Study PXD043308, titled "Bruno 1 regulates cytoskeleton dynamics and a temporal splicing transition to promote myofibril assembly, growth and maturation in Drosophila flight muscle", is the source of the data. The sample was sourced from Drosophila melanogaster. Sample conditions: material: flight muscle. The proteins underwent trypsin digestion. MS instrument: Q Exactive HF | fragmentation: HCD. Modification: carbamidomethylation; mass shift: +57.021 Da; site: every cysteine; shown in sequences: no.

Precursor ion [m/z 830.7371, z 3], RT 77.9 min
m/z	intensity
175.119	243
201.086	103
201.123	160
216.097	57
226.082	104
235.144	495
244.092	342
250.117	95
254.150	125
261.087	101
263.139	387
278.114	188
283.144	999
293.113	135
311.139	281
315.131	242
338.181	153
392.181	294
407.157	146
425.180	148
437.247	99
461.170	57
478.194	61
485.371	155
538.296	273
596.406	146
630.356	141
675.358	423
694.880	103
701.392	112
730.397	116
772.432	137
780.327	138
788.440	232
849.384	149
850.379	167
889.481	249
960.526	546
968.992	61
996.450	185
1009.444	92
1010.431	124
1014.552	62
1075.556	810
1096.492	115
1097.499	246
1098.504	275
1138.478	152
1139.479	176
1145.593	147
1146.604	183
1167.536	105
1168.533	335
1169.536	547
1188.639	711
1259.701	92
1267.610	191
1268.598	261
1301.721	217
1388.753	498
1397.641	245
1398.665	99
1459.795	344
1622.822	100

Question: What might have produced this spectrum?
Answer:
#1 FYNEAENYASLLDATLHTVYR (0.99)

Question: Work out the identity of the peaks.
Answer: y1+ 175.119, y2+ 338.181, y3+ 437.247, y4+ 538.296, y5+ 675.358, y6+ 788.440, y7+ 889.481, y8+ 960.526, y9+ 1075.556, y10+ 1188.639, y11+ 1301.721, y12+ 1388.753, y12++ 694.880, y13+ 1459.795, y13++ 730.397, y17++ 968.992, b2+ 311.139, b3+ 425.180, b12-H2O+ 1397.641, a2+ 283.144, internal EA 201.086, internal SL 201.123, internal NE-CO 216.097, internal NE-H2O 226.082, internal VY-CO 235.144, internal NE 244.092, internal YN-CO 250.117, internal VY 263.139, internal YN 278.114, internal NEA 315.131, internal YNE 407.157, internal YNEA 478.194

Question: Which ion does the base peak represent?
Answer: m/z 283.144 is labelled a2+, which refers to the first 2 residues (FY), charge 1+, minus CO.

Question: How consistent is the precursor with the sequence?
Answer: That is an error of +1.3 ppm, since the calculated m/z is 830.7360.